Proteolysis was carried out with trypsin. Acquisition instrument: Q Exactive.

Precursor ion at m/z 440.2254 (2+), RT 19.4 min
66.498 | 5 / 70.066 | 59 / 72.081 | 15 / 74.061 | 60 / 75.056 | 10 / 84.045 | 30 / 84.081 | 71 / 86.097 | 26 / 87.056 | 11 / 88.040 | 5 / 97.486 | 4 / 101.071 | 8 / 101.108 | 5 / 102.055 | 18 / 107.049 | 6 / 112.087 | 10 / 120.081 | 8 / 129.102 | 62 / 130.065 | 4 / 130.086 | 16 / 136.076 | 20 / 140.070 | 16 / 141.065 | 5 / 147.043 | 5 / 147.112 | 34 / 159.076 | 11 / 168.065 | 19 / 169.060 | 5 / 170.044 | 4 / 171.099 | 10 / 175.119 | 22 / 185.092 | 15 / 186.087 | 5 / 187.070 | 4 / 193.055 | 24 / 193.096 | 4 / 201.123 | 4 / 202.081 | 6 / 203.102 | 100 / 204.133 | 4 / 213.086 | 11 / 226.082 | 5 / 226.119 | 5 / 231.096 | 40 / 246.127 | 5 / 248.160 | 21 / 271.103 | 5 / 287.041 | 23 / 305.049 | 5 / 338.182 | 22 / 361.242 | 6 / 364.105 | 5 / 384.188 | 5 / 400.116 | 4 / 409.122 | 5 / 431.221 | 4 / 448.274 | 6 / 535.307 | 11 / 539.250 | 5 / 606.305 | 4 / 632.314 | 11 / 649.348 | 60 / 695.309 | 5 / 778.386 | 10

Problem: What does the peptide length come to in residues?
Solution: It contains 8 residues.

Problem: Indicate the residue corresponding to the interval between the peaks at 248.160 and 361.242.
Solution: A difference of 113.082 is observed; it matches leucine or isoleucine (L/I), residue mass 113.084.

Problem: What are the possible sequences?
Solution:
  TENSSLTK [confident, 99%]

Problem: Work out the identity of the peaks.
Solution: 74.061 a1 | 84.045 Imm-E-H2O | 84.081 Imm-K-NH3 | 86.097 Imm-L/I | 87.056 Imm-N | 101.108 Imm-K | 102.055 Imm-E | 129.102 y1-H2O | 130.086 y1-NH3 | 147.112 y1 | 201.123 int. SL | 202.081 int. NS | 203.102 a2 | 213.086 b2-H2O | 231.096 b2 | 248.160 y2 | 361.242 y3 | 431.221 prec-H2O(2+) | 448.274 y4 | 535.307 y5 | 649.348 y6 | 778.386 y7

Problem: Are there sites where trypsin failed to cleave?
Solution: No.

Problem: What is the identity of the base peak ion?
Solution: The ion at m/z 203.102 is a2, corresponding to the first 2 residues (TE), charge 1+, minus CO.

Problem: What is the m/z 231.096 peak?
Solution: m/z 231.096 is b2: the first 2 residues (TE), charge 1+.